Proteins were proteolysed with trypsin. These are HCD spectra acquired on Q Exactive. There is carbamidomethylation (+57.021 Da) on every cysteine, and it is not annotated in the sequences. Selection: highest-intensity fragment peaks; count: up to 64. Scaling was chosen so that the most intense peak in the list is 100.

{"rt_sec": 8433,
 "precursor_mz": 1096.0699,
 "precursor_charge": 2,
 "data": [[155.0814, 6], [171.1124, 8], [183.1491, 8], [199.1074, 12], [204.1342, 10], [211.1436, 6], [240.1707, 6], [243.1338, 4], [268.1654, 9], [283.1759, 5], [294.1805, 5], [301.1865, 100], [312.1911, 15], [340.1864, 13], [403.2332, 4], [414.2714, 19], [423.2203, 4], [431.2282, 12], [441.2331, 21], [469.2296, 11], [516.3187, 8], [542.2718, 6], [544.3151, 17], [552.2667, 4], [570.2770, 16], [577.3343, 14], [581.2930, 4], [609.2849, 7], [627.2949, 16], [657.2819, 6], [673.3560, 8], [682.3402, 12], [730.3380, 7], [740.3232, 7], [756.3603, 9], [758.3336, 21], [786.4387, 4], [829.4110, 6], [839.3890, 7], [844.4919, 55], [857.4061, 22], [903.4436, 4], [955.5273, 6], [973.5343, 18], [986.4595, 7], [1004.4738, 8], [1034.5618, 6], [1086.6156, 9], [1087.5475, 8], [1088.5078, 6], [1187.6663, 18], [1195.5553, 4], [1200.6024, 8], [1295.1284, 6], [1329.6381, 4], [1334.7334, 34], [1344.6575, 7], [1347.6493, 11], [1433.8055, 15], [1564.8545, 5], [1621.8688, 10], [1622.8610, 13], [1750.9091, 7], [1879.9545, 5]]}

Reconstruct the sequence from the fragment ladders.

At charge 2+, a precursor m/z of 1096.0699 gives a neutral mass of 2190.125 Da.

y ladder as read from the C-terminus, with water plus a proton (19.018) as the base:
y2 204.1342: +185.1164 = tentatively G + K, order unknown
y3 301.1865: +97.0523 = P
y4 414.2714: +113.0849 = L/I
y5 577.3343: +163.0629 = Y
y(n) 844.4919: +267.1576 = a gap, not read here
y(n) 973.5343: +129.0424 = E
y(n) 1086.6156: +113.0813 = L/I
y(n) 1187.6663: +101.0507 = T
y(n) 1334.7334: +147.0671 = F
y(n) 1433.8055: +99.0721 = V
y(n) 1564.8545: +131.0490 = M
y(n) 1621.8688: +57.0143 = G
y(n) 1750.9091: +129.0403 = E
y(n) 1879.9545: +129.0454 = E
From the end of the y ladder to the whole peptide (MH+): 311.18 = a gap, not read here

b series, read from the N-terminus, beginning at a proton (1.007):
b2 199.1074: +198.1001 = tentatively P + T, order unknown
b3 312.1911: +113.0837 = L/I
b4 441.2331: +129.0420 = E
b5 570.2770: +129.0439 = E
b6 627.2949: +57.0179 = G
b7 758.3336: +131.0387 = M
b8 857.4061: +99.0725 = V
b9 1004.4738: +147.0677 = F
b(n) 1347.6493: +343.1755 = a gap, not read here

Result: <gap 198.1001>LEEGMVFTLE<gap 267.1576>YLP<gap 185.1164>, incomplete where a mass is shown. Read L as L or I.

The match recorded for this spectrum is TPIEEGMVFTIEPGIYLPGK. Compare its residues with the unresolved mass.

TP accounts for the 198.1001 gap (calc. 198.100).
PGI accounts for the 267.1576 gap (calc. 267.158).
GK accounts for the 185.1164 gap (calc. 185.116).
Whole peptide: calculated 2190.128 Da, measured 2190.125.

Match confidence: 99%
Assigned peaks: 155.0814 is internal PG, 171.1124 is a2, 183.1491 is internal PI-CO, 199.1074 is b2, 204.1342 is y2, 211.1436 is internal PI, 243.1338 is internal IE, 268.1654 is internal PGI, 283.1759 is y3-H2O, 294.1805 is b3-H2O, 301.1865 is y3, 312.1911 is b3, 340.1864 is internal PIE, 414.2714 is y4, 423.2203 is b4-H2O, 431.2282 is internal PGIY, 441.2331 is b4, 469.2296 is internal PIEE, 544.3151 is internal PGIYL, 552.2667 is b5-H2O, 570.2770 is b5, 577.3343 is y5, 609.2849 is b6-H2O, 627.2949 is b6, 730.3380 is a7, 740.3232 is b7-H2O, 758.3336 is b7, 829.4110 is a8, 839.3890 is b8-H2O, 844.4919 is y8, 857.4061 is b8, 955.5273 is y9-H2O, 973.5343 is y9, 986.4595 is b9-H2O, 1004.4738 is b9, 1086.6156 is y10, 1087.5475 is precursor-NH3++, 1187.6663 is y11, 1200.6024 is b11-H2O, 1329.6381 is b12-H2O, 1334.7334 is y12, 1347.6493 is b12, 1433.8055 is y13, 1564.8545 is y14, 1621.8688 is y15, 1622.8610 is y15 iso1, 1750.9091 is y16, 1879.9545 is y17